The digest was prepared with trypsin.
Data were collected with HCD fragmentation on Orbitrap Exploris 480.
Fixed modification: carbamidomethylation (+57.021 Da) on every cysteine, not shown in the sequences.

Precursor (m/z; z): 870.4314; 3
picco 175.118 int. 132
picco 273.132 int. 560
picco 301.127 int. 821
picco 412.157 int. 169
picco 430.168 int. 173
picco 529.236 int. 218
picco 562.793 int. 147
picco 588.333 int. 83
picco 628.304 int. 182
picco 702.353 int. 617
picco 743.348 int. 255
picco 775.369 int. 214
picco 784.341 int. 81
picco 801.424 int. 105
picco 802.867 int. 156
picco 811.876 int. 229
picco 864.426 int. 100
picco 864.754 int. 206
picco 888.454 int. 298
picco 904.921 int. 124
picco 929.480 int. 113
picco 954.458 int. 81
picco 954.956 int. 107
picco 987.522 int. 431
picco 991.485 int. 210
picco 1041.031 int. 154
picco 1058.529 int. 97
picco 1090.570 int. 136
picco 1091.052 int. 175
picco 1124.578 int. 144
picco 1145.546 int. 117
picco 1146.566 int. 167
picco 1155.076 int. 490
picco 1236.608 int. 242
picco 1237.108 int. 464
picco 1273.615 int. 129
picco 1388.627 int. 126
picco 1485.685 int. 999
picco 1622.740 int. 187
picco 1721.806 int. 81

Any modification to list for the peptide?
Nope.

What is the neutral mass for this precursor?
2608.272 Da = 3 × (m/z − 1.00728).

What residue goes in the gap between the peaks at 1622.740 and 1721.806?
Difference 99.066, in line with valine (V) (residue mass 99.068).

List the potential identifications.
* HYEVVFIVHPDQSEQVPAMVER, 99%

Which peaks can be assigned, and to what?
m/z 175.118: y1
m/z 273.132: a2
m/z 301.127: b2
m/z 412.157: b3-H2O
m/z 430.168: b3
m/z 529.236: b4
m/z 562.793: b9 2+
m/z 628.304: b5
m/z 702.353: y6
m/z 743.348: y13 2+
m/z 775.369: b6
m/z 801.424: y7
m/z 802.867: y14-H2O 2+
m/z 811.876: y14 2+
m/z 864.426: prec-H2O 3+
m/z 864.754: prec-NH3 3+
m/z 888.454: b7
m/z 904.921: b15 2+
m/z 929.480: y8
m/z 954.458: b16 2+
m/z 954.956: b16 2+ isotope
m/z 987.522: b8
m/z 991.485: y17 2+
m/z 1058.529: y9
m/z 1124.578: b9
m/z 1145.546: y10
m/z 1146.566: y20-NH3 2+
m/z 1155.076: y20 2+
m/z 1236.608: y21 2+
m/z 1237.108: y21 2+ isotope
m/z 1273.615: y11
m/z 1388.627: y12
m/z 1485.685: y13
m/z 1622.740: y14
m/z 1721.806: y15